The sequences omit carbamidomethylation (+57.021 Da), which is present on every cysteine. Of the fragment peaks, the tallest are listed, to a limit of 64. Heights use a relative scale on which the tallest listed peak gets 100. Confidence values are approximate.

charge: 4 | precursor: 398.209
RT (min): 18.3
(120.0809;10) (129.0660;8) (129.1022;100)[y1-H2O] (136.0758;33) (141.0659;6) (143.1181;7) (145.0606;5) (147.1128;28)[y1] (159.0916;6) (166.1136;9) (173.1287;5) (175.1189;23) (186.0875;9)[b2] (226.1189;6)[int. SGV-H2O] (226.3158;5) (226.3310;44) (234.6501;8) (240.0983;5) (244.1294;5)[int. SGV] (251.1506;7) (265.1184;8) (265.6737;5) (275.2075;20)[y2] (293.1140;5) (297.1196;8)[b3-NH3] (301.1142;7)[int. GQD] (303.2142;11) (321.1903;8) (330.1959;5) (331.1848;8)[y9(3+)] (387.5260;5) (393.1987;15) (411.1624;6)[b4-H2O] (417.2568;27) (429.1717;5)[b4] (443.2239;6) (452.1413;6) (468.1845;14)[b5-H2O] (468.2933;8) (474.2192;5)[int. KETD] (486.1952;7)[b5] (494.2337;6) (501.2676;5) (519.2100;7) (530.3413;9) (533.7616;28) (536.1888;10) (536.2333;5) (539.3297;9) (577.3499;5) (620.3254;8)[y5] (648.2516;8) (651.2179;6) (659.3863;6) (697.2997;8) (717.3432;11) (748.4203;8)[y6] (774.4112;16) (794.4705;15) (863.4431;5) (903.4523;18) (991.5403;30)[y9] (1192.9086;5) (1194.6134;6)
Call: QGQDGLSGVKETDKK
Probability: 0.99
Lower-ranked matches: none in contention
Modifications: none | Chemical formula: C65H112N20O26 | Monoisotopic mass: 1588.8057 Da | Share of listed intensity explained: 37% | Cleavages seen: 8 of 14 | Species: Rattus norvegicus | Measured neutral mass: 1588.807 Da
Probably co-isolated: KYEDEINKR/3 at m/z 398.88, with y1 175.12, y2 303.21, y3 417.26, y4 530.34, b4 536.23, y5 659.39, y6 774.41, y7 903.45

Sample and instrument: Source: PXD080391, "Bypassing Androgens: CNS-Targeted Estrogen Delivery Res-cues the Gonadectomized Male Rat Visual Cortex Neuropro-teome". The biological source of the sample is Rattus norvegicus. Sample conditions: strain: Brown Norway; material: visual cortex; treatment: orchiectomy. enzyme=trypsin. Mass spectrometer: Orbitrap Exploris 480.